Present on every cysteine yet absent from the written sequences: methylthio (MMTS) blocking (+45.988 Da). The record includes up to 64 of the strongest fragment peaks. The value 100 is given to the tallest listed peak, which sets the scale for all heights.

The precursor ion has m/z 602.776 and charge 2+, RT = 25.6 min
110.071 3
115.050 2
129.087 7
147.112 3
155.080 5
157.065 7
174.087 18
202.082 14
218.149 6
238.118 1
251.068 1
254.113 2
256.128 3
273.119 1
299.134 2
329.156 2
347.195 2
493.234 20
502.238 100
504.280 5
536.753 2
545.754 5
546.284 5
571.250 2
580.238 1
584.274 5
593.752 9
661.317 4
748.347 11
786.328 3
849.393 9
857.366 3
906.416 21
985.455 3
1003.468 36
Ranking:
* NSPGTSDAQEAK, 99%
Formula: C47H77N15O22
Calculated mass: 1203.5368 Da
Share of listed intensity explained: 84%
Bonds covered: 10 of 11
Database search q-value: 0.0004
Protein match: Chaperone protein DnaK (HPBE_LOCUS22398, A0A3P8BXD4)
Organism: Heligmosomoides polygyrus
Fragment annotation: 147.112 [y1], 155.080 [int. PG], 174.087 [a2], 202.082 [b2], 218.149 [y2], 238.118 [int. PGT-H2O], 256.128 [int. PGT], 299.134 [b3], 347.195 [y3], 493.234 [y10-H2O++], 502.238 [y10++], 536.753 [y11-H2O++], 545.754 [y11++], 546.284 [y5], 661.317 [y6], 748.347 [y7], 849.393 [y8], 906.416 [y9], 985.455 [y10-H2O], 1003.468 [y10]

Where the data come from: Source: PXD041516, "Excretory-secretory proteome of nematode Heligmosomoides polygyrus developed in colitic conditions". This sample is of Heligmosomoides polygyrus bakeri origin. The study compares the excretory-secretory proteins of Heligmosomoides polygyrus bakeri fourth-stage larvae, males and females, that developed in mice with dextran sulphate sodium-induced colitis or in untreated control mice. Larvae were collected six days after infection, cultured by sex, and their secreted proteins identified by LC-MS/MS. The digest was prepared with trypsin. The peptides were measured on LTQ Orbitrap Elite.